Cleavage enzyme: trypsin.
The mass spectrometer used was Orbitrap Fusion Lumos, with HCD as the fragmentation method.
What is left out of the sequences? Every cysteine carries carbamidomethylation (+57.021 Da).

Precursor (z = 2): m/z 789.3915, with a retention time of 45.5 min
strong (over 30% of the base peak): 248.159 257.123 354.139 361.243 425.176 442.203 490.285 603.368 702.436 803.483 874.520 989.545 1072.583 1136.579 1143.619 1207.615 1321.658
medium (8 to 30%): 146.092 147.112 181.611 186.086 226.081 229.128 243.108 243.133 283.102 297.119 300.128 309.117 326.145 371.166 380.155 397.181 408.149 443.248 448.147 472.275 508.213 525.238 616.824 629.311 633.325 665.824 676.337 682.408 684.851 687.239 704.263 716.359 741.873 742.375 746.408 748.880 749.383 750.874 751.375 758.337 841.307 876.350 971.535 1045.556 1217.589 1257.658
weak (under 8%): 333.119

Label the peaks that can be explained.
147.112 y1 | 186.086 int GQ | 229.128 a3 | 243.108 int QN | 243.133 int LE | 248.159 y2 | 257.123 b3 | 300.128 int GQN | 333.119 int NAM[Oxidation] | 354.139 b4-NH3 | 361.243 y3 | 371.166 b4 | 425.176 b5-NH3 | 442.203 b5 | 443.248 int TVLE | 448.147 int NAM[Oxidation]D | 472.275 y4-H2O | 490.285 y4 | 525.238 b6-CH4SO | 603.368 y5 | 687.239 b7-NH3 | 702.436 y6 | 704.263 b7 | 716.359 y13-H2O 2+ | 803.483 y7 | 874.520 y8 | 876.350 b9 | 971.535 y9-H2O | 989.545 y9 | 1072.583 y10-CH4SO | 1136.579 y10 | 1143.619 y11-CH4SO | 1207.615 y11 | 1257.658 y12-CH4SO | 1321.658 y12

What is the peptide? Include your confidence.
AGQNAM[Oxidation]DATVLEITK, probability 99%

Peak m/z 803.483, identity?
The peak at m/z 803.483 belongs to y7, i.e. the last 7 residues (TVLEITK), charge 1+.

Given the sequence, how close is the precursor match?
A theoretical m/z of 789.3956 puts the error at -5.2 ppm.

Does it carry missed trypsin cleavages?
No.

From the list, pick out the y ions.
y1, y2, y3, y4, y5, y6, y7, y8, y9, y10, y11 and y12.